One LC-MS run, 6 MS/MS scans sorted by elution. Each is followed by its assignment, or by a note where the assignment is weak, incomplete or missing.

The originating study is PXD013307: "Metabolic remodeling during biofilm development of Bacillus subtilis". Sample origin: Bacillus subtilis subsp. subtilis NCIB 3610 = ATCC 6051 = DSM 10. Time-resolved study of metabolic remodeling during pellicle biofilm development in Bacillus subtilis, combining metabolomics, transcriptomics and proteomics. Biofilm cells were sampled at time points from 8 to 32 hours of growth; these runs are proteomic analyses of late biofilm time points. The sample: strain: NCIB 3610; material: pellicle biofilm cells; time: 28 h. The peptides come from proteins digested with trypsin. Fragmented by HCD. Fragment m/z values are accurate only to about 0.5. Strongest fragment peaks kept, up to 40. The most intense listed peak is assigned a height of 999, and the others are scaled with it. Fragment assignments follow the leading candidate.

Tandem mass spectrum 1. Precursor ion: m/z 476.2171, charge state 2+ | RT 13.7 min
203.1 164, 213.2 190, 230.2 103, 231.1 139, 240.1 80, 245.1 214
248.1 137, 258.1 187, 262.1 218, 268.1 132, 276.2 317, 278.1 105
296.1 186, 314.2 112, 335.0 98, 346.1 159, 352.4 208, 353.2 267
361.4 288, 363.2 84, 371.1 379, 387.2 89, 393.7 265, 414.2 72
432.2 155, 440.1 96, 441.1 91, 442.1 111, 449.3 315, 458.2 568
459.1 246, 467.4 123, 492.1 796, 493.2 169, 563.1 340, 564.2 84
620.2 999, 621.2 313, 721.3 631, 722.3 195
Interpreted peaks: 203.1 -> a2 | 213.2 -> b2-H2O | 231.1 -> b2 | 258.1 -> y2-H2O | 276.2 -> y2 | 314.2 -> b3-H2O | 361.4 -> y7++ | 371.1 -> b4-H2O | 387.2 -> y3-H2O | 442.1 -> b5-H2O | 467.4 -> prec-H2O++ | 492.1 -> y4 | 493.2 -> y4 isotope | 563.1 -> y5 | 564.2 -> y5 isotope | 620.2 -> y6 | 621.2 -> y6 isotope | 721.3 -> y7 | 722.3 -> y7 isotope
Leading candidate: ETTGASEEK 0.90

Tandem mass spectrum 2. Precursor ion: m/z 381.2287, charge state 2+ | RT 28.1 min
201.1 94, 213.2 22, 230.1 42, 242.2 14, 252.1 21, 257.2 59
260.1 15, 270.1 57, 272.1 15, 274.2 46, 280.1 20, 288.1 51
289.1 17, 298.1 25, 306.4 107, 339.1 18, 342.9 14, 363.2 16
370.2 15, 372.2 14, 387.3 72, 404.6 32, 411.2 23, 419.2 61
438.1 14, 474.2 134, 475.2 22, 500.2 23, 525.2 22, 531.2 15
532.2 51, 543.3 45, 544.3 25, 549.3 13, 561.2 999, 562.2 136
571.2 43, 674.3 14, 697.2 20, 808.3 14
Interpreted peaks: 201.1 -> b2 | 257.2 -> y2-NH3 | 270.1 -> b3-H2O | 274.2 -> y2 | 288.1 -> b3 | 387.3 -> y3 | 474.2 -> y4 | 475.2 -> y4 isotope | 543.3 -> y5-H2O | 561.2 -> y5 | 562.2 -> y5 isotope
Leading candidate: SLSSIVR 0.90

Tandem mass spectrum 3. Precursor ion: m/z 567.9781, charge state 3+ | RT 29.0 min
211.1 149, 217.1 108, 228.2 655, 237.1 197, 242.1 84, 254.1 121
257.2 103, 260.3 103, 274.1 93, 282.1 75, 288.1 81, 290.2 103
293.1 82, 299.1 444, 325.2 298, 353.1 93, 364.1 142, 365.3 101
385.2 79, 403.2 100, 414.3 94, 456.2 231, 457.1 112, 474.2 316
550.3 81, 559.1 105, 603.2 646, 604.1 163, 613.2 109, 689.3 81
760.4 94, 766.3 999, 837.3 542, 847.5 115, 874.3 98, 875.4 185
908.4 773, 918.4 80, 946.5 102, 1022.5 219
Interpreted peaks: -
Leading candidate: unknown

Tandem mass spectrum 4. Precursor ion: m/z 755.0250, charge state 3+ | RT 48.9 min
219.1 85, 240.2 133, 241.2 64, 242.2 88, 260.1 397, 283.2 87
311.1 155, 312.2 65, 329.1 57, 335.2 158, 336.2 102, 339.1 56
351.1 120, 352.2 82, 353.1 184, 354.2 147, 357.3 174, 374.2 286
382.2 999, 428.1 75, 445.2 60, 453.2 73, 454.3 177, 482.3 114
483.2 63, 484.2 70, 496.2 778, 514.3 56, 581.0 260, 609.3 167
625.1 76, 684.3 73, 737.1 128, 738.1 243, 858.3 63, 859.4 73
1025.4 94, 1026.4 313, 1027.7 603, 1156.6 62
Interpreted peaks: -
Leading candidate: none found

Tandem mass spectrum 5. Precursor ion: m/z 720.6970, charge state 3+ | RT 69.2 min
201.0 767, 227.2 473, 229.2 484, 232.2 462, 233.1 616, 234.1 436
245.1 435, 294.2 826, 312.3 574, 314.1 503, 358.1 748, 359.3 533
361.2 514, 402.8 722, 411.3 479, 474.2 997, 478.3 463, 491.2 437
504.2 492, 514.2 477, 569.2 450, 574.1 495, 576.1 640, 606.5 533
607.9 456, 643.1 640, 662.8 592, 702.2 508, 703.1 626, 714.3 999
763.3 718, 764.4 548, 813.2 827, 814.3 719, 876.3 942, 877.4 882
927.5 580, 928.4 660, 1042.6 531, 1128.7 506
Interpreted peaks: -
Leading candidate: no peptide assigned

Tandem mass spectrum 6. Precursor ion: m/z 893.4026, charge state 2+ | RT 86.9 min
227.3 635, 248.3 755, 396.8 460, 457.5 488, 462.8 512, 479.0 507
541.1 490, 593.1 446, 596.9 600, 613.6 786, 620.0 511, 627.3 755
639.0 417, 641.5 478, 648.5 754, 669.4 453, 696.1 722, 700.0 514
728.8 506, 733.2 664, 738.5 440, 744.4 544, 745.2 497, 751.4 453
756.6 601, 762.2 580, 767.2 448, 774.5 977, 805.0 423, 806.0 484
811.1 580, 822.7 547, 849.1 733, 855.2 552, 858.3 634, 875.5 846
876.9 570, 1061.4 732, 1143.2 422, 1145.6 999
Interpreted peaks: -
Leading candidate: unidentified